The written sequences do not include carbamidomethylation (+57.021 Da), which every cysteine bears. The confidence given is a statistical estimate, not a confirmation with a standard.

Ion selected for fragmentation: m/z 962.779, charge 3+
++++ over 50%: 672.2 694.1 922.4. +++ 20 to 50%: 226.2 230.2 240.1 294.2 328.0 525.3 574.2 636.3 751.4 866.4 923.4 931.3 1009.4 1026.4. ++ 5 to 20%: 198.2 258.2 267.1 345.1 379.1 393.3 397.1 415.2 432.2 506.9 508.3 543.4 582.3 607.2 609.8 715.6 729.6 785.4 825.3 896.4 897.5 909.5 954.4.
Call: EHVSGALSDLSFGEAPAAPQPSMSSEER (highly likely)
Modified residues: none
Chemical formula: C121H188N34O46S
Calculated mass: 2885.3138 Da
Matched intensity: 40%
Bonds covered: 9 of 27
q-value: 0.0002
Taxon: Mus musculus
Neutral mass: 2885.315 Da
Residues whose order the peaks leave open: E1-H2, V3-D9, S11-E14, A15-A17, P19-Q20, S22-M23, S24-R28
Fragment matches: 267.1 is b2+, 415.2 is y3-H2O+, 574.2 is y10++, 607.2 is y5+, 609.8 is y11++, 694.1 is y13++ or b7+, 715.6 is b14++, 729.6 is y14++, 825.3 is y7+, 896.4 is b9+, 897.5 is b9+ isotope, 922.4 is y8+, 923.4 is y8+ isotope, 1009.4 is b10+

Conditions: The sample comes from Mus musculus. The sample: material: oncogene-expressing (E1A, HRas G12V) mouse embryonic fibroblasts; genotype: control shRNA (Renilla); medium: DMEM with 10% FBS. Proteolysis was carried out with trypsin. MS instrument: Orbitrap Eclipse | fragmentation: HCD. The fragment scans are low resolution (about ±0.5 m/z).